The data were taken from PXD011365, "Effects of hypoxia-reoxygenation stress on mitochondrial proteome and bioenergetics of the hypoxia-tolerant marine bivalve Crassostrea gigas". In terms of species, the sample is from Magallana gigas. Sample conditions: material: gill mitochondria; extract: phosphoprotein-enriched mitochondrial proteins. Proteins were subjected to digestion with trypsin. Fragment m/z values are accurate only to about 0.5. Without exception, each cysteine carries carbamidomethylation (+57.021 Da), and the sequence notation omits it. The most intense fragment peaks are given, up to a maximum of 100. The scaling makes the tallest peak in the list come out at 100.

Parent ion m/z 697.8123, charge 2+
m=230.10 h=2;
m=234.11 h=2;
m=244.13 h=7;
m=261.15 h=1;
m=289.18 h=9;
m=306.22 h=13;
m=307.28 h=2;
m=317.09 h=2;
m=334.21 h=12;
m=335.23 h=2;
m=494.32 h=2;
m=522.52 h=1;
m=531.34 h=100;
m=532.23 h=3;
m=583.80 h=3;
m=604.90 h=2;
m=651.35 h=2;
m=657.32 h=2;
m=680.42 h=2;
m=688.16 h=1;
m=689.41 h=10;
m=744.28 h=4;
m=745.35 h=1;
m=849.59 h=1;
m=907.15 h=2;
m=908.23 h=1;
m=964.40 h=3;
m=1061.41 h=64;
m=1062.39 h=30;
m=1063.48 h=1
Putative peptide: WFPGYSYGFDR
How sure: 0.99
Alternative assignments: -
PTMs: none; Elemental formula: C69H83N15O17; Precursor error: +0.7 ppm; Share of listed intensity explained: 82%; Bond coverage: 6 of 10; Observed mass: 1393.610 Da
Fragment assignments:
- y4, 494.32
- y5, 657.32
- y6, 744.28
- y8, 964.40
- y9, 1061.41
- y9²⁺, 531.34
- y10²⁺, 604.90
- b2, 334.21
- b5, 651.35
- a2, 306.22
- y6 iso1, 745.35
- y9 iso1, 1062.39